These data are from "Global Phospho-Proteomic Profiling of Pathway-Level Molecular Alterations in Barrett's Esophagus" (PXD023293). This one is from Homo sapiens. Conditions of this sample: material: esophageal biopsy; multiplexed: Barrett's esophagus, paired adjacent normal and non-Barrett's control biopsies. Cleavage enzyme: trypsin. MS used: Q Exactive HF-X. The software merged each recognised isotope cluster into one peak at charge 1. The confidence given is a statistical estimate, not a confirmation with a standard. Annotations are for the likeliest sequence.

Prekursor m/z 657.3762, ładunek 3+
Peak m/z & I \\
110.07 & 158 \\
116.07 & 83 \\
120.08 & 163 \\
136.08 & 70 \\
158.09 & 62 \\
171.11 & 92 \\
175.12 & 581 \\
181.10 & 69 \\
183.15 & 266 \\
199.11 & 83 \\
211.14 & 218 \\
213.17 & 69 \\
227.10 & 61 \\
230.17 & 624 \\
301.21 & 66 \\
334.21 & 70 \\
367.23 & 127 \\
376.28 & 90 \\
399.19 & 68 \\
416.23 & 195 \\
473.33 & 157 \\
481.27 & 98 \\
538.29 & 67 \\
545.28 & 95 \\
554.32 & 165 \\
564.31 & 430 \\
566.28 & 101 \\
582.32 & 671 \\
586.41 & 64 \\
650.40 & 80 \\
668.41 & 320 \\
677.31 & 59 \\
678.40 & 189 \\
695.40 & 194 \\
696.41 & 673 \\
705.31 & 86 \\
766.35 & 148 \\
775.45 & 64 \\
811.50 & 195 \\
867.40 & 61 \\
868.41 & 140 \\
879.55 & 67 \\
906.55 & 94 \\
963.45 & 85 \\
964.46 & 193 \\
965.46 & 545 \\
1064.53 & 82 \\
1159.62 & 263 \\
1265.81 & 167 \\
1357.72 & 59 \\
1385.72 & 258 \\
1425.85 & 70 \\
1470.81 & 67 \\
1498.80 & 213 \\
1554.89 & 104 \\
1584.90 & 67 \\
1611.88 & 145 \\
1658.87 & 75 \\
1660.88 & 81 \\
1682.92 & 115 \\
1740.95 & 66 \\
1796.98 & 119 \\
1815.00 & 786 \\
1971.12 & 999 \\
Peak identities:
175.12 → y1
811.50 → y7
1265.81 → y9
1425.85 → y10
1554.89 → y11
301.21 → b1
416.23 → b2
545.28 → b3
705.31 → b4
1159.62 → b6
1385.72 → b8
1498.80 → b9
1611.88 → b10
1682.92 → b11
158.09 → y1-NH3
677.31 → a4
1357.72 → a8
1470.81 → a9
230.17 → cleaved tag
Suggested sequence: (tmt)-ADEC(cam)PK(tmt)PELLAIR
P(correct): 0.99
Elemental formula: C81[13C]8H150N20[15N]2O25S | Calculated mass: 1969.1072 Da | Mass error: -0.2 ppm | Matched intensity: 29% | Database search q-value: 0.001 | Observed mass: 1969.107 Da | Specificity: one end was not made by the enzyme